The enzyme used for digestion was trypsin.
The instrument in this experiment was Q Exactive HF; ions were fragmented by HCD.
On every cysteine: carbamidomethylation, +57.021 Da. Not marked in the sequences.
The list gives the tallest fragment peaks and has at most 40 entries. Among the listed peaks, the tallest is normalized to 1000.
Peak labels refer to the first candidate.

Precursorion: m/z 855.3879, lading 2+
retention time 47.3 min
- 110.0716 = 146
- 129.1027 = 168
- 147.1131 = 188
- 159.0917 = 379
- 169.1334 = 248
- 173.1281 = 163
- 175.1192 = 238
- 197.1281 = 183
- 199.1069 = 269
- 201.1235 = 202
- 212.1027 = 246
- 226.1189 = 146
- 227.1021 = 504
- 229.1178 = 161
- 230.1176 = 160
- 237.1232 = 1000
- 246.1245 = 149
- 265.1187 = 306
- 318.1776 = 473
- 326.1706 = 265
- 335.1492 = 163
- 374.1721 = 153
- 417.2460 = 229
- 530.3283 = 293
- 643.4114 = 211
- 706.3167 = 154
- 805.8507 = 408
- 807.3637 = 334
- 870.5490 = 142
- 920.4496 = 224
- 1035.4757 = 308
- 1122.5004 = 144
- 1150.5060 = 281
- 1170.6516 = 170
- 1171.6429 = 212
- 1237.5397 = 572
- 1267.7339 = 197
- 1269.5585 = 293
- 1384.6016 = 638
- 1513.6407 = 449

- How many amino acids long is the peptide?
  14 amino acid residues.

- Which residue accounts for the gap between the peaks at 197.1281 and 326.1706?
  The two peaks differ by 129.0425; this matches glutamate (E), residue mass 129.0426.

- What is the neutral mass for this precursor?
  1708.761 Da, the result of (m/z minus 1.00728) times 2.

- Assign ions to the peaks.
  - a2, 169.1334
- y1, 175.1192
- b2, 197.1281
- b3, 326.1706
- y2, 335.1492
- internal-PEF, 374.1721
- y5, 706.3167
- y13 2+, 805.8507
- y6, 807.3637
- y7, 920.4496
- y8, 1035.4757
- y9, 1150.5060
- y10, 1237.5397
- y11, 1384.6016
- y12, 1513.6407

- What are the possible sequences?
  VPEFSDDLTELECR (near certain, 99%)

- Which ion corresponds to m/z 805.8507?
  The peak at m/z 805.8507 comes from y13 2+, that is, the last 13 residues (PEFSDDLTELECR), charge 2+.

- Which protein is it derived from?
  Prostaglandin F2 receptor negative regulator (PTGFRN, F1MT41), residues 417 to 430.